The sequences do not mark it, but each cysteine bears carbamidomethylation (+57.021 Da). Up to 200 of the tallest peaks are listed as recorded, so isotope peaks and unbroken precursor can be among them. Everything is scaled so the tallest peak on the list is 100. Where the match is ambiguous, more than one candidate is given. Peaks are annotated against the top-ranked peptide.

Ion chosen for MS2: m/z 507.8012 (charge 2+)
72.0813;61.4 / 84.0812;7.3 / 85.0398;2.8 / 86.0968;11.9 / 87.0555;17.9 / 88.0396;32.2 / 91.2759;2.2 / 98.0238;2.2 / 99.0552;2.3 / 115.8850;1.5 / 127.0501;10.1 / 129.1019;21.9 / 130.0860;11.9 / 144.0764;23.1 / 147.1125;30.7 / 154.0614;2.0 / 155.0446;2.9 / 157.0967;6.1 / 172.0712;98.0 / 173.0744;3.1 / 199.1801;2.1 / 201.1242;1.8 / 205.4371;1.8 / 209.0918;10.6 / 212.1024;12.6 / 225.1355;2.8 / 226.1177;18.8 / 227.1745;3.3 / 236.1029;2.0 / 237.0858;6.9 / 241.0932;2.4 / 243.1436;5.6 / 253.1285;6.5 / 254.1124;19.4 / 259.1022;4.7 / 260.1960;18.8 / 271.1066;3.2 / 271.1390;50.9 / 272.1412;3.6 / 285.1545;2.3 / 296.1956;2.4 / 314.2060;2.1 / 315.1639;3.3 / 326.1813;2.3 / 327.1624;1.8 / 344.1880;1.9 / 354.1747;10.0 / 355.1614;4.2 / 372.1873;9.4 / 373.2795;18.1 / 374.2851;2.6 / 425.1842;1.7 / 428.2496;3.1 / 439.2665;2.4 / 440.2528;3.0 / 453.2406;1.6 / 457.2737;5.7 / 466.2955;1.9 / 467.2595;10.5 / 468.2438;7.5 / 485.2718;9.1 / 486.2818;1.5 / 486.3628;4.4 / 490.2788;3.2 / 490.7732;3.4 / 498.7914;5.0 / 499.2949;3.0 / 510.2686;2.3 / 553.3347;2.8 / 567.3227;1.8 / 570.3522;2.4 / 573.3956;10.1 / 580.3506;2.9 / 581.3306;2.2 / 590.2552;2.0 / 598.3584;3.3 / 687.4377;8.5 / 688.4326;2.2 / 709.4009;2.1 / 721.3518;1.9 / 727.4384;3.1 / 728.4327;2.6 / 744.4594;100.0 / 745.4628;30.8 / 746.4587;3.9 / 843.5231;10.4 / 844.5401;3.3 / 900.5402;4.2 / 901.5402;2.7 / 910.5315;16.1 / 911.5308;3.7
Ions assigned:
147.1125: y1 +K
260.1960: y2 +I
373.2795: y3 +L
486.3628: y4 +I
573.3956: y5 +S
687.4377: y6 +N
744.4594: y7 +G
843.5231: y8 +V
900.5402: y9 +G
172.0712: b2 +NG
271.1390: b3 +V
129.1019: y1-H2O
130.0860: y1-NH3
727.4384: y7-NH3
154.0614: b2-H2O
155.0446: b2-NH3
253.1285: b3-H2O
254.1124: b3-NH3
87.0555: a1
144.0764: a2
243.1436: a3
498.7914: prec-H2O 2+
157.0967: internal GV
199.1801: internal IL-CO
201.1242: internal SI
227.1745: internal IL
241.0932: internal GNS-H2O
259.1022: internal GNS
296.1956: internal SIL-H2O
314.2060: internal SIL
315.1639: internal NSI
372.1873: internal GNSI
428.2496: internal NSIL
72.0813: imm V
84.0812: imm K-NH3
86.0968: imm L/I
173.0744: b2 M+1
272.1412: b3 M+1
374.2851: y3 M+1
499.2949: prec-H2O 2+ M+1
745.4628: y7 M+1
901.5402: y9 M+1
Assignment: NGVGNSILIK
Reliability: 0.99
Modified residues: none
Elemental formula: C44H79N13O14
Monoisotopic mass: 1013.5869 Da
Precursor mass error: +0.9 ppm
Explained intensity: 73%
Cleavages seen: 9 of 9
Source protein: Enolase (eno, A0ABN3ZFQ3)
Location: 330-339
Precursor neutral mass: 1013.588 Da
Order not fixed by the main ion series: none

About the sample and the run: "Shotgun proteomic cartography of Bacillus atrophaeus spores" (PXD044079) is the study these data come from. The origin of the sample is Bacillus atrophaeus ATCC 9372. Sample details: strain: ATCC 9372; material: spores; extract: SDS-PAGE single band, trypsin digest. Enzyme: trypsin. The peptides were measured on Q Exactive HF.